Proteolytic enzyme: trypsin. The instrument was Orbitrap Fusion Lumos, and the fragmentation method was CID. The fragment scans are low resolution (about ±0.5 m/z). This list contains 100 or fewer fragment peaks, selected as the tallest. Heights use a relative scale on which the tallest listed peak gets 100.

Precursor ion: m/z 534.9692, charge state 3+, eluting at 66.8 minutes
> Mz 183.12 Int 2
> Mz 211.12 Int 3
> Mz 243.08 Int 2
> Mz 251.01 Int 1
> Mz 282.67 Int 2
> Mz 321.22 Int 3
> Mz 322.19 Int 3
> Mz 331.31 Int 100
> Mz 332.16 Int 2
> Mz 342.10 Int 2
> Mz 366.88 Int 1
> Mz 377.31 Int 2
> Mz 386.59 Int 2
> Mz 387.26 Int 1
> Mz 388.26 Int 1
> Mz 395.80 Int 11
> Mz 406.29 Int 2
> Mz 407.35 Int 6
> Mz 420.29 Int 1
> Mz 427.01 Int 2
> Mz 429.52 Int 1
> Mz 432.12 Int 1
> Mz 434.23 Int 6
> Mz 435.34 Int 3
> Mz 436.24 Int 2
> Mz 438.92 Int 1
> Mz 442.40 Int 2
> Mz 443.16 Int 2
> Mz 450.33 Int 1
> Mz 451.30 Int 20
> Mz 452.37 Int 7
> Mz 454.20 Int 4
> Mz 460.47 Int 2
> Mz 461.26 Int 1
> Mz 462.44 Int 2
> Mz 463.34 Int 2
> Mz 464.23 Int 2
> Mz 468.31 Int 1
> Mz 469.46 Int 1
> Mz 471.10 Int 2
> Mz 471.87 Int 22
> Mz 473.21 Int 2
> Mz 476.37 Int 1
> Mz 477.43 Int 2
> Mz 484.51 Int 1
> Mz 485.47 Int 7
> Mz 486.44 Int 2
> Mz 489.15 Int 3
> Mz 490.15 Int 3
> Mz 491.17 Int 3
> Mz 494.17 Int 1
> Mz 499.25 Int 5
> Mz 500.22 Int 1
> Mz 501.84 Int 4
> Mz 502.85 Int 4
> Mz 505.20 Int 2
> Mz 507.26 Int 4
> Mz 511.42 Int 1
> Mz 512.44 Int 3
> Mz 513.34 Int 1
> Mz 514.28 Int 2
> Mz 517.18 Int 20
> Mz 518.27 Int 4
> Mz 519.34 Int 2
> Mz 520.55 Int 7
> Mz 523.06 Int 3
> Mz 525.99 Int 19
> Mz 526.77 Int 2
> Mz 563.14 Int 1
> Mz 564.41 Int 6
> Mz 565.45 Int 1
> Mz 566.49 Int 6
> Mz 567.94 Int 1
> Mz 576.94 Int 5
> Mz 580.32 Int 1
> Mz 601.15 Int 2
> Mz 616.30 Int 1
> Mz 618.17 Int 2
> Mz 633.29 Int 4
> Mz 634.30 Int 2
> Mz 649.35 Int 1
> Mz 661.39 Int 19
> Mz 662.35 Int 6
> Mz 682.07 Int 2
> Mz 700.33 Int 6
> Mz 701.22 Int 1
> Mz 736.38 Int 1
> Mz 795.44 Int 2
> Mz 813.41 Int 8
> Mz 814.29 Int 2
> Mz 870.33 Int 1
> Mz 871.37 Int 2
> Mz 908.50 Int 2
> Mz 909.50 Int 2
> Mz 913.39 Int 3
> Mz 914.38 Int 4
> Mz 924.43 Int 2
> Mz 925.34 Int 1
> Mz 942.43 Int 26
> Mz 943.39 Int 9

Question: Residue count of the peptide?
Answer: The peptide is 11 residues long.

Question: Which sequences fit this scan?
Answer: EQDVEVLEPLK[+304.2071]
Estimated probability: 99%

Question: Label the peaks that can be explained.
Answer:
331.31 y(3)²⁺
395.80 y(4)²⁺
451.30 y(1)
454.20 b(4)-H2O
471.87 b(8)²⁺
501.84 y(6)²⁺
564.41 y(2)
565.45 y(2) 13C
566.49 y(7)²⁺
601.15 b(5)
661.39 y(3)
662.35 y(3) 13C
700.33 b(6)
701.22 b(6) 13C
813.41 b(7)
814.29 b(7) 13C
942.43 b(8)
943.39 b(8) 13C